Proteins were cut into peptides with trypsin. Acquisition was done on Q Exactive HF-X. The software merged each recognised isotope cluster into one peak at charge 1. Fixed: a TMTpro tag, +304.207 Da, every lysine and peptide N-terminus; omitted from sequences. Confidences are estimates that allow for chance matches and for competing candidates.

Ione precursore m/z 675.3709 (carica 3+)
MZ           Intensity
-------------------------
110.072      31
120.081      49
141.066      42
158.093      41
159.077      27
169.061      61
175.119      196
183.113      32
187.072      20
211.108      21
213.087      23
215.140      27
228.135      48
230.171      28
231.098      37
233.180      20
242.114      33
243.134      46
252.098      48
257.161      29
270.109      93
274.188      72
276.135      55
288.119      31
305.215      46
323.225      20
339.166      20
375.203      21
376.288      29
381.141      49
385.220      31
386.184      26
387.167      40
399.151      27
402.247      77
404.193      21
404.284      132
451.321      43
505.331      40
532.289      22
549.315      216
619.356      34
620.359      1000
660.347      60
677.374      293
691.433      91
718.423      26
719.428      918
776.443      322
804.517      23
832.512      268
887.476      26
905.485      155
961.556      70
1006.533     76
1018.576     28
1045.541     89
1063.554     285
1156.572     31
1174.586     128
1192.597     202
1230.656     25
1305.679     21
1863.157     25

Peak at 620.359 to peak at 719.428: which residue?
The two peaks differ by 99.069; this matches valine (V), residue mass 99.068.

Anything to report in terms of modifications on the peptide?
No, there is none to report.

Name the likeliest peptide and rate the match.
1) VTDVIEGTEVQFQVR [near certain, 99%]

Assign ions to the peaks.
m/z 175.119: y1
m/z 274.188: y2
m/z 402.247: y3
m/z 549.315: y4
m/z 677.374: y5
m/z 776.443: y6
m/z 905.485: y7
m/z 1006.533: y8
m/z 1063.554: y9
m/z 1192.597: y10
m/z 1305.679: y11
m/z 404.284: b1
m/z 505.331: b2
m/z 620.359: b3
m/z 719.428: b4
m/z 832.512: b5
m/z 961.556: b6
m/z 1018.576: b7
m/z 158.093: y1-NH3
m/z 257.161: y2-NH3
m/z 385.220: y3-NH3
m/z 660.347: y5-NH3
m/z 887.476: y7-H2O
m/z 1045.541: y9-H2O
m/z 1174.586: y10-H2O
m/z 1230.656: b9-H2O
m/z 376.288: a1
m/z 691.433: a4
m/z 804.517: a5
m/z 141.066: internal GT-H2O
m/z 159.077: internal GT
m/z 169.061: internal EG-H2O
m/z 187.072: internal EG
m/z 213.087: internal TE-H2O
m/z 215.140: internal IE-CO
m/z 228.135: internal VQ
m/z 231.098: internal TE
m/z 243.134: internal IE
m/z 270.109: internal EGT-H2O
m/z 276.135: internal QF
m/z 288.119: internal EGT
m/z 375.203: internal VQF
m/z 404.193: internal QFQ
m/z 120.081: imm. F
m/z 305.215: intact tag

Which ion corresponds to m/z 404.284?
m/z 404.284 is labelled b1, which refers to the first residue (V), charge 1+.

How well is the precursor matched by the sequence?
That is an error of -0.1 ppm, since the calculated m/z is 675.3710.

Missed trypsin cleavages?
No.

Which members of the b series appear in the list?
b1, b2, b3, b4, b5, b6 and b7.